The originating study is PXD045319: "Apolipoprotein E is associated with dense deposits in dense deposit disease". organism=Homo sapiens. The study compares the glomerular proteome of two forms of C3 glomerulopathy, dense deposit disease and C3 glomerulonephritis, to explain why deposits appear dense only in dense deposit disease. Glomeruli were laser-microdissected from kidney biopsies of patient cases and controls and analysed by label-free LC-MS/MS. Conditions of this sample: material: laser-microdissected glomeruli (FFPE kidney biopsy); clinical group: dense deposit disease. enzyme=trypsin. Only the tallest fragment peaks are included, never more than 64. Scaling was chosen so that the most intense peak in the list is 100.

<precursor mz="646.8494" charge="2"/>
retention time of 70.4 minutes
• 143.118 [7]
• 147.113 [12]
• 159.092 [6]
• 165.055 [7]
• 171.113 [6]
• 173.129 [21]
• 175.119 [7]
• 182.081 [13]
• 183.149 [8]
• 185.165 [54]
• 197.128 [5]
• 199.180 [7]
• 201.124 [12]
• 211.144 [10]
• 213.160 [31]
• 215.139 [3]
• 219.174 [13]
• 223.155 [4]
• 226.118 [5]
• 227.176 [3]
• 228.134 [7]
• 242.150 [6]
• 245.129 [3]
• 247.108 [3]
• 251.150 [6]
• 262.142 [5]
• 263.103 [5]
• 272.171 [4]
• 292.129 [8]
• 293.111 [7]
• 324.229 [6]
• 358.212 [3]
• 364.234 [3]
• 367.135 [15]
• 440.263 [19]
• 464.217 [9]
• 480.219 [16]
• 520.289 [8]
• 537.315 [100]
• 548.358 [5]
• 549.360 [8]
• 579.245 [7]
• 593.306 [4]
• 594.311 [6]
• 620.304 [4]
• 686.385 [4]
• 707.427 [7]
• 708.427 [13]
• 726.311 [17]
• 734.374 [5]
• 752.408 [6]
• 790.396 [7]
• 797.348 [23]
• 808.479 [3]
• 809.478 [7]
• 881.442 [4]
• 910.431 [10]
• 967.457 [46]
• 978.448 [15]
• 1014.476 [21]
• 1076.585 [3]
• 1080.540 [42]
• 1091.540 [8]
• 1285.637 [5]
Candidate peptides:
- VIIGLAFDCVDK	99%
Mods: none; Monoisotopic mass: 1291.6846 Da; Mass error: -0.3 ppm; Explained intensity: 35%; Bond coverage: 9 of 11; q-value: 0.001; Organism: Homo sapiens; Measured neutral mass: 1291.684 Da; Residues whose order the peaks leave open: V1-I2, C9-V10
Peak identities:
185.165: a2
967.457: y9
1080.540: y10
213.160: b2
797.348: y7
726.311: y6
147.113: y1
910.431: y8
464.217: y4
579.245: y5
242.150: GLA internal
262.142: y2